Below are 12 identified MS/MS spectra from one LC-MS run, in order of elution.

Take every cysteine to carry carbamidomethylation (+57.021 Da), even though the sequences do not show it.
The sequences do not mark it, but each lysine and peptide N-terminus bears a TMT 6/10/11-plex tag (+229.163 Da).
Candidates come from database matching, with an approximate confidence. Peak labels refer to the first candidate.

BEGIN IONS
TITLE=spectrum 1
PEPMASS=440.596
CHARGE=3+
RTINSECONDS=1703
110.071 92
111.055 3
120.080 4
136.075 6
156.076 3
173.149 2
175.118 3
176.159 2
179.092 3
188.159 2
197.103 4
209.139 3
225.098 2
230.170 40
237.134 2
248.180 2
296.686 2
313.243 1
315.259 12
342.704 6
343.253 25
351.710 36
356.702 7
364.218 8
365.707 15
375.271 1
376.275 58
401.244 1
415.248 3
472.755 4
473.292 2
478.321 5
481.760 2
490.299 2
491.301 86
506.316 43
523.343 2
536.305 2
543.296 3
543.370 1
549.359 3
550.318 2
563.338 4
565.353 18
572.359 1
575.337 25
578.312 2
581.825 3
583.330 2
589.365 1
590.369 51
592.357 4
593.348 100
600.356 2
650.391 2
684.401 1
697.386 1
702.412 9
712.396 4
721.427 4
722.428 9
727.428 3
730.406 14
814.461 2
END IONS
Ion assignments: y1 +K (376.275), y2 +D (491.301), y3 +V (590.369), b1 +L (343.253), b4 +NLC (730.406), y2-H2O (473.292), y3-H2O (572.359), b4-H2O (712.396), a1 (315.259), a4 (702.412), tag ion (230.170)
Putative peptide: LNLCVDK - 0.95
Formula: C52[13C]8H104N12[15N]2O16S; Bonds covered: 4 of 6; Neutral mass: 1318.766 Da

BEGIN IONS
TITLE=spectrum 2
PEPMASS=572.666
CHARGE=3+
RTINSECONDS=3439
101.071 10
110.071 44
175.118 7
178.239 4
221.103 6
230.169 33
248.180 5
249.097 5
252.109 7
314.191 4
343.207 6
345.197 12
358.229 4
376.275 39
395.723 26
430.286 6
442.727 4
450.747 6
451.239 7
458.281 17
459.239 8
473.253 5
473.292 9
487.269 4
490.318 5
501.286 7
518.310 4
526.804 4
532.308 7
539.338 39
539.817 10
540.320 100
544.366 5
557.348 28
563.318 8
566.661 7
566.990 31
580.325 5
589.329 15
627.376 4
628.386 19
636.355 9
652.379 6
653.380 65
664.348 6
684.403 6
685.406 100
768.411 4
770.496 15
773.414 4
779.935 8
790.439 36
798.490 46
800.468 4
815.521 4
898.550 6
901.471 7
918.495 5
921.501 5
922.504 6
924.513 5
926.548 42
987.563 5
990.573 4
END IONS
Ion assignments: y1 +K (376.275), y2 +Y (539.338), y3 +N (653.380), y4 +H (790.439), y4++ (395.723), y5 +Q (918.495), y8++ +AGI (580.325), b1 +D (345.197), b2 +I (458.281), b3 +V (557.348), b4 +A (628.386), b5 +G (685.406), b6 +I (798.490), b7 +Q (926.548), b8++ +H (532.308), b9++ +N (589.329), y3-NH3 (636.355), y4-NH3 (773.414), y5-NH3 (901.471), y5-NH3++ (451.239), a2 (430.286), a6 (770.496), a7 (898.550), prec-H2O+++ (566.661), prec-NH3+++ (566.990), internal HN (252.109), immonium Q (101.071), immonium H (110.071), tag ion (230.169)
Putative peptide: DIVAGIQHNYK - 0.99
Formula: C72[13C]8H128N18[15N]2O21; Bonds covered: 10 of 10; Neutral mass: 1714.976 Da

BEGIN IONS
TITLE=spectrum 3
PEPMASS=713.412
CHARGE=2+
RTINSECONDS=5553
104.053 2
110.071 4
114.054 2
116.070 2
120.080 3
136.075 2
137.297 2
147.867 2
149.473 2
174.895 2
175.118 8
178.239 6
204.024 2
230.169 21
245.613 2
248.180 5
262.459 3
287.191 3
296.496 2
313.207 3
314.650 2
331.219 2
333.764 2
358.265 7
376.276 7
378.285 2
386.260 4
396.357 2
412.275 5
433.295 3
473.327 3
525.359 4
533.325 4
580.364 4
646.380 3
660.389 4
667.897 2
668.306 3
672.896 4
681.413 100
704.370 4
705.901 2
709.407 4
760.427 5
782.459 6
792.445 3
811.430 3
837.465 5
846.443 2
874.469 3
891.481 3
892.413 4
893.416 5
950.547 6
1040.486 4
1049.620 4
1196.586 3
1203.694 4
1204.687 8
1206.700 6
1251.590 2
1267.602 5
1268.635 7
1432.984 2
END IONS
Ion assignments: y1 +K (376.276), y2 +G (433.295), y3 +F (580.364), y4 +E (709.407), y5 +Q (837.465), y6 +L (950.547), y7 +V (1049.620), y1-H2O (358.265), b2-CH4SO (412.275), b3-CH4SO (525.359), b5-CH4SO (782.459), prec-CH4SO++ (681.413), immonium M (104.053), immonium F (120.080), tag ion (230.169)
Putative peptide: M[+15.9949]VLQEFGK - 0.90
Formula: C59[13C]8H110N12[15N]2O17S; Bonds covered: 7 of 7; Neutral mass: 1424.809 Da

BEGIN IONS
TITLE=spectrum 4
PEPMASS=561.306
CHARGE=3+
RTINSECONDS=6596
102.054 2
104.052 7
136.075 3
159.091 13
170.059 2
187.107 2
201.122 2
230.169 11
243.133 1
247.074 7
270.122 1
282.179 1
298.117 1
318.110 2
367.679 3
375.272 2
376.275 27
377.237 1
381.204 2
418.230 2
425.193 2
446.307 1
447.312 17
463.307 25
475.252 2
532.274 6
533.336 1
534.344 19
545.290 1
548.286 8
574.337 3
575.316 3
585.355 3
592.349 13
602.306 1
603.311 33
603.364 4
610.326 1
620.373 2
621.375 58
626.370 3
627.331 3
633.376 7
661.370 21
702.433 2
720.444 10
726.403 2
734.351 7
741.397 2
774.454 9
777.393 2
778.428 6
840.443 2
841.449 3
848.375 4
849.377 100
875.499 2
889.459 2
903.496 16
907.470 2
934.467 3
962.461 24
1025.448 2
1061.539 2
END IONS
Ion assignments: y1 +K (376.275), y2 +A (447.312), y3 +S (534.344), y4 +S (621.375), y5 +V (720.444), b2 +GM (418.230), b3 +G (475.252), b4 +G (532.274), b5 +A (603.311), b6 +M (734.351), b7 +D (849.377), b8 +L (962.461), b9 +V (1061.539), y4-H2O (603.364), y5-H2O (702.433), a5 (575.316), a8 (934.467), prec++ (841.449), internal VS (187.107), internal MD (247.074), internal AMD (318.110), immonium M (104.052), tag ion (230.169)
Putative peptide: GMGGAMDLVSSAK - 0.99
Formula: C65[13C]8H126N16[15N]2O22S2; Bonds covered: 11 of 12; Neutral mass: 1680.896 Da

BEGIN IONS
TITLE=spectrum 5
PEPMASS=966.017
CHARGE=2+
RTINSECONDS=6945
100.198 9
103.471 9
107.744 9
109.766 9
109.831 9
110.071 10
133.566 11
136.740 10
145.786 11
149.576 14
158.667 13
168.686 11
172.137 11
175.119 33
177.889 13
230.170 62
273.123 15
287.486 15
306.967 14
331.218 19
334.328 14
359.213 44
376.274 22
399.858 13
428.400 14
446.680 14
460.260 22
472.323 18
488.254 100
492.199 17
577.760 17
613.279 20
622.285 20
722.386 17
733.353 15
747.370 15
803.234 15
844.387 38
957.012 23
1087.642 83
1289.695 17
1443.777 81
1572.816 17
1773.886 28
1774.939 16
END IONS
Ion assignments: y1 +R (175.119), y4 +ALI (472.323), y11 (1087.642), y13 +SD (1289.695), y15 +PG (1443.777), y15++ (722.386), y16 +E (1572.816), b1 +E (359.213), b2 +E (488.254), b6 (844.387), a1 (331.218), a2 (460.260), prec-H2O++ (957.012), tag ion (230.170)
Putative peptide: EEPGSDSGTTAVVALIR - 0.90
Formula: C79[13C]4H140N21[15N]O30; Bonds covered: 6 of 16; Neutral mass: 1930.019 Da

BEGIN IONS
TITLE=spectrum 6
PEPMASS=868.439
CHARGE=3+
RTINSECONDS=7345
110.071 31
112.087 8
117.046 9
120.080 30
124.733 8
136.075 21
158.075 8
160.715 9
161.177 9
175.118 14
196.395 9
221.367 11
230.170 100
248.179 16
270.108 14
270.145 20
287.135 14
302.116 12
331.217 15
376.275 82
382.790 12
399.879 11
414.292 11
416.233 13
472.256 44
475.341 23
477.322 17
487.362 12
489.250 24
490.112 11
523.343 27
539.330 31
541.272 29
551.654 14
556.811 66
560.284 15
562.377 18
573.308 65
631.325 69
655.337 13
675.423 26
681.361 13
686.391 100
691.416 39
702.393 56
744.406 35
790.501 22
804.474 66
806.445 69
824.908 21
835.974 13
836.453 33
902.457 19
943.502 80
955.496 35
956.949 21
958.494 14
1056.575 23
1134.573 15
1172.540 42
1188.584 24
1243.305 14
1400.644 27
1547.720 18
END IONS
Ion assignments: y1 +K (376.275), y2 +V (475.341), y3 +S (562.377), y4 +E (691.416), y5 +D (806.445), y6 +H (943.502), y6++ (472.256), y7 +I (1056.575), y12++ (824.908), b3 +VED (573.308), b4 +L (686.391), b7 +PGD (955.496), b9 +CG (1172.540), b11 +VE (1400.644), b12 +F (1547.720), b15++ +IHD (956.949), internal PGD (270.108), immonium H (110.071), immonium F (120.080), tag ion (230.170)
Putative peptide: VEDLPGDCGVEFIHDESVK - 0.99
Formula: C108[13C]8H181N25[15N]2O38S; Bonds covered: 12 of 18; Neutral mass: 2602.295 Da

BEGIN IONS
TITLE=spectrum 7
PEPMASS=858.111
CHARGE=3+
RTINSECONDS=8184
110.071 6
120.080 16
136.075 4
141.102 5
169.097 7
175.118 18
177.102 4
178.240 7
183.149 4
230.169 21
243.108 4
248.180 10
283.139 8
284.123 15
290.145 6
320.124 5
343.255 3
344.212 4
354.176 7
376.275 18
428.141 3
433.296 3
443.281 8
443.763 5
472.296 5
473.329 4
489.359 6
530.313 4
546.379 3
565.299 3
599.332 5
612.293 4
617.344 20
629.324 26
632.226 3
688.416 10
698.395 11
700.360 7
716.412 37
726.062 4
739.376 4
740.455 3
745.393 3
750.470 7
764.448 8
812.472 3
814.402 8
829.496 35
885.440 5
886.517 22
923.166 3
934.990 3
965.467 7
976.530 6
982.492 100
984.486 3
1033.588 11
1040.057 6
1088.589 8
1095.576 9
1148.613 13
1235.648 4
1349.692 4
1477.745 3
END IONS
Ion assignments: y1 +R (175.118), y2 +D (290.145), y5 +PIE (629.324), y6 +A (700.360), y7 +N (814.402), y8 +A (885.440), y9 +P (982.492), y10 +L (1095.576), b1 +N (344.212), b2 +V (443.281), b3 +S (530.313), b4 +S (617.344), b5 +V (716.412), b6 +L (829.496), b7 +G (886.517), b8 +F (1033.588), b9 +D (1148.613), b10 +S (1235.648), b11 +N (1349.692), b12 +Q (1477.745), y5-NH3 (612.293), y9-NH3 (965.467), b4-H2O (599.332), b5-H2O (698.395), b6-NH3 (812.472), a5 (688.416), internal PA-CO (141.102), internal PA (169.097), internal NQ (243.108), internal PAN (283.139), internal GFD (320.124), internal PANA (354.176), immonium F (120.080), tag ion (230.169)
Putative peptide: NVSSVLGFDSNQLPANAPIEDR - 0.99
Formula: C108[13C]4H179N30[15N]O38; Bonds covered: 19 of 21; Neutral mass: 2571.311 Da

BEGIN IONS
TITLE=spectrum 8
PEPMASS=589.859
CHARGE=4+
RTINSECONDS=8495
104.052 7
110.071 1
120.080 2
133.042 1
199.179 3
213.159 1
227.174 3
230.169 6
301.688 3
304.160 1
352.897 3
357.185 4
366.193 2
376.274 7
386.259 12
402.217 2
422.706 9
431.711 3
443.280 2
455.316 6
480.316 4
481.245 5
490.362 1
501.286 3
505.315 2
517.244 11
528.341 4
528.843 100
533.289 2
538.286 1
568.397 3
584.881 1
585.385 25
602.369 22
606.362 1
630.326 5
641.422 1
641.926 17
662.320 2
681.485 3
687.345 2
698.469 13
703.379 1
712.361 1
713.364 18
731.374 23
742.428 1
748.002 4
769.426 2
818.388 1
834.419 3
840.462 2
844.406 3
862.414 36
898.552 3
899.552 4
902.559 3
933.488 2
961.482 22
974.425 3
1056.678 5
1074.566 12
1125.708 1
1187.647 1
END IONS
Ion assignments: y1 +K (376.274), y2 +E (505.315), y3 +P (602.369), y3++ (301.688), y4++ +K (480.316), y5 +P (1056.678), y5++ (528.843), y5+++ (352.897), y6++ +L (585.385), y7++ +I (641.926), y8++ +L (698.469), y9++ +V (748.002), b2 +GD (402.217), b3 +D (517.244), b4 +I (630.326), b5 +T (731.374), b6 +M (862.414), b7 +V (961.482), b8 +L (1074.566), b9 +I (1187.647), b5-H2O (713.364), b6-H2O (844.406), a5 (703.379), a6 (834.419), a7 (933.488), internal LI-CO (199.179), internal VL (213.159), internal LI (227.174), internal PK (455.316), internal LPK (568.397), internal ILPK (681.485), immonium M (104.052), tag ion (230.169)
Putative peptide: GDDITMVLILPKPEK - 0.99
Formula: C99[13C]12H189N20[15N]3O29S; Bonds covered: 13 of 14; Neutral mass: 2355.407 Da

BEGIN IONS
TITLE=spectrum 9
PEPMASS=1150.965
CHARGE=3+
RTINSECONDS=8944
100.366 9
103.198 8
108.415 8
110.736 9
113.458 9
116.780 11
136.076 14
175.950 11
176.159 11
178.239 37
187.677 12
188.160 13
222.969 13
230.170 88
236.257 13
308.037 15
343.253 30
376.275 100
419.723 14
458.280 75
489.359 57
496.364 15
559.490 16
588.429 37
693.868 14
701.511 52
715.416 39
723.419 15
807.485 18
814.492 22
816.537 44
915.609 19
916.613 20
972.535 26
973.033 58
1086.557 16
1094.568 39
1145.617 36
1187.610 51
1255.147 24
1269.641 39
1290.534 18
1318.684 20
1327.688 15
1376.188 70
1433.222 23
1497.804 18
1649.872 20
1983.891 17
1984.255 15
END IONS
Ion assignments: y1 +K (376.275), y2 +I (489.359), y3 +V (588.429), y4 +L (701.511), y5 +D (816.537), y6 +V (915.609), b1 +I (343.253), b2 +D (458.280), b5 +GSL (715.416), b6 +V (814.492), b16++ (972.535), b18++ +ED (1094.568), immonium Y (136.076), tag ion (230.170), y6 iso1 (916.613), b16++ iso1 (973.033)
Putative peptide: IDGSLVIRPYTPVTSDEDQGYVDLVIK - 0.90
Formula: C150[13C]8H254N34[15N]2O49; Bonds covered: 12 of 26; Neutral mass: 3449.873 Da

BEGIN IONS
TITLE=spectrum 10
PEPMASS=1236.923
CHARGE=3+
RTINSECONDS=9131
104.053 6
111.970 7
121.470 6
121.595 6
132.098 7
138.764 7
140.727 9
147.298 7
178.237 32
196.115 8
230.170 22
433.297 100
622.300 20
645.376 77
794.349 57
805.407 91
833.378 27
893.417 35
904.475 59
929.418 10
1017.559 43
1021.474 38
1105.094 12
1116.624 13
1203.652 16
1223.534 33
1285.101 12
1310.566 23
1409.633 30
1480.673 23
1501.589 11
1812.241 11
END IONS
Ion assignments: y2 +GK (433.297), y4 +PD (645.376), y5 +C (805.407), y6 +V (904.475), y7 +L (1017.559), y8 +V (1116.624), y9 +S (1203.652), b3 +NYD (622.300), b5 +GD (794.349), b6 +V (893.417), b7 +Q (1021.474), b9 +SD (1223.534), b10 +S (1310.566), b11 +V (1409.633), b12 +A (1480.673), immonium M (104.053), tag ion (230.170)
Putative peptide: NYDGDVQSDSVAQGYGSLGMMTSVLVCPDGK - 0.99
Formula: C151[13C]8H252N38[15N]2O55S3; Bonds covered: 15 of 30; Neutral mass: 3707.747 Da

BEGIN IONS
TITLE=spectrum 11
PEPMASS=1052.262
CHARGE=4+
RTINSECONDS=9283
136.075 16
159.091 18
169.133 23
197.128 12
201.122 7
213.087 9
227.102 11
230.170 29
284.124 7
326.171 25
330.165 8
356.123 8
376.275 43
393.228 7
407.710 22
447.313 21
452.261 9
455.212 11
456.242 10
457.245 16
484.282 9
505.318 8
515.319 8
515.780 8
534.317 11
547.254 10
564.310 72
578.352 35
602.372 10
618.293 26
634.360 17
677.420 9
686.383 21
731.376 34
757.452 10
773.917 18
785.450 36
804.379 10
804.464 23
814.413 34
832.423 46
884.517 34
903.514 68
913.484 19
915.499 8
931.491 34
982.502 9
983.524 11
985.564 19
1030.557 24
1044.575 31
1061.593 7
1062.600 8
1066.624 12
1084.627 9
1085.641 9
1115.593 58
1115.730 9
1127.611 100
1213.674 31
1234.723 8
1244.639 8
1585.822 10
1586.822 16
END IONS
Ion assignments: y1 +K (376.275), y2 +E (505.318), y3 +E (634.360), y5 +GI (804.464), y7 +PE (1030.557), y7++ (515.780), y8 +P (1127.611), y8++ (564.310), b3 +DDS (547.254), b4 +A (618.293), b5 +I (731.376), b6 +T (832.423), b7 +V (931.491), b8 +L (1044.575), y6-H2O (915.499), y12-H2O (1585.822), y12-NH3 (1586.822), b6-H2O (814.413), b7-H2O (913.484), internal TV (201.122), internal PE (227.102), internal PEG (284.124), internal DIP (326.171), internal DLT (330.165), immonium Y (136.075), tag ion (230.170)
Putative peptide: DDSAITVLTGNGDYYSSGNDLTNFTDIPPEGIEEK - 0.90
Formula: C177[13C]8H283N41[15N]2O68; Bonds covered: 12 of 34; Neutral mass: 4205.019 Da

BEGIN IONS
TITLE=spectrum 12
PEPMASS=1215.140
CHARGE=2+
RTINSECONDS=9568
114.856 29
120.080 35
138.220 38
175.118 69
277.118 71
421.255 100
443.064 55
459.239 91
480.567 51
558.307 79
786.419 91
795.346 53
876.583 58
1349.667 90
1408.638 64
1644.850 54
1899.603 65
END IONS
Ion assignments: y1 +R (175.118), y3 +FV (421.255), b2 +ND (459.239), b3 +V (558.307), b5 +LD (786.419), immonium F (120.080)
Putative peptide: NDVLDSLGVSPDLLPEDFVR - 0.90
Formula: C105[13C]4H174N25[15N]O36; Bonds covered: 5 of 19; Neutral mass: 2428.265 Da

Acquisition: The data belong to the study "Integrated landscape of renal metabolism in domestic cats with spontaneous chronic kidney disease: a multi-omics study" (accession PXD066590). Species: Felis catus. Experimental condition: material: kidney cortex. Proteolysis: trypsin. The instrument was Orbitrap Fusion Lumos.